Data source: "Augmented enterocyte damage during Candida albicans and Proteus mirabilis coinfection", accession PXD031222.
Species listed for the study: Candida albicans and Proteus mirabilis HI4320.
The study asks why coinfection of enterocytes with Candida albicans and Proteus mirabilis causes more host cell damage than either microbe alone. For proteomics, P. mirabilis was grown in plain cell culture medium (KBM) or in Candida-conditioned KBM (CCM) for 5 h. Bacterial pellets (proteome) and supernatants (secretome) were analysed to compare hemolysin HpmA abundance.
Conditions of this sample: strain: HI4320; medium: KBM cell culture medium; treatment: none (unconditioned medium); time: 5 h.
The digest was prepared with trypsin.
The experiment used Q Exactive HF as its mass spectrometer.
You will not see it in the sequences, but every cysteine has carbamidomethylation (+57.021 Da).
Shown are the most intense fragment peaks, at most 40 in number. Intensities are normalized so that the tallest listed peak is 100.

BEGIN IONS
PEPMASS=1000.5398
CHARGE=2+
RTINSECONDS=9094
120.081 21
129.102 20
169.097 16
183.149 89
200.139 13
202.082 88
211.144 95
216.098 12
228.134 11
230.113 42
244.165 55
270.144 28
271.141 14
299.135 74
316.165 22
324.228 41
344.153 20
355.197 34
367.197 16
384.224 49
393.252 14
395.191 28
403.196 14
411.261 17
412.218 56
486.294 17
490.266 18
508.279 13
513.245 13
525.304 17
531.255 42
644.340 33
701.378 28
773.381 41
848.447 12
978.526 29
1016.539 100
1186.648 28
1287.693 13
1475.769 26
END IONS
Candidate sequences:
* SNPLLSTTGLPAFSQIEPK, probability 99%
Modifications: none
Chemical formula: C90H146N22O29
Theoretical neutral mass: 1999.0626 Da
Bonds covered: 11 of 18
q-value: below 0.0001
Source protein: oligopeptidase A (prlC, B4F015)
Organism: Proteus mirabilis
Order not shown by the fragments: S1-N2, S6-T7, G9-L10, P11-A12, S14-Q15, I16-E17, P18-K19
Fragment assignments: 244.165 y2; 486.294 y4; 701.378 y6; 848.447 y7; 1016.539 y9; 1186.648 y11; 1287.693 y12; 1475.769 y14; 202.082 b2; 299.135 b3; 412.218 b4; 525.304 b5; 129.102 y1-H2O; 355.197 y3-H2O; 395.191 b4-NH3; 508.279 b5-NH3; 271.141 a3; 384.224 a4; 169.097 internal PA; 183.149 internal PL-CO; 211.144 internal PL; 216.098 internal SQ; 316.165 internal PAF; 324.228 internal PLL; 403.196 internal PAFS; 411.261 internal PLLS; 531.255 internal PAFSQ; 644.340 internal PAFSQI; 120.081 imm(F)